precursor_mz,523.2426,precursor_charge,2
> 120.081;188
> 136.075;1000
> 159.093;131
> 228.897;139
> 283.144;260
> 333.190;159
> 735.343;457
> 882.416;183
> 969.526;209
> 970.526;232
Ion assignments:
333.190  y(2)+ +WK
735.343  y(5)+ +SEW
882.416  y(6)+ +F
283.144  a(2)+
120.081  imm F
136.075  imm Y
159.093  imm W
First choice: YFSEWWK (prob. 0.98)
Modifications: none | Molecular formula: C54H64N10O12 | Calculated mass: 1044.4705 Da | Matched intensity: 80% | Backbone bonds with an ion: 3 of 6 | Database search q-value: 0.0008 | Stretches of unproven order: S3-W5, W6-K7

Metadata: The sample material stems from Eubacterium maltosivorans. The sample: material: cells; medium: basal medium with 2.5 g/L peptone and 2.5 g/L yeast extract; time: late exponential phase. Digestion: trypsin. Fragmentation: HCD; instrument: Orbitrap Exploris 480.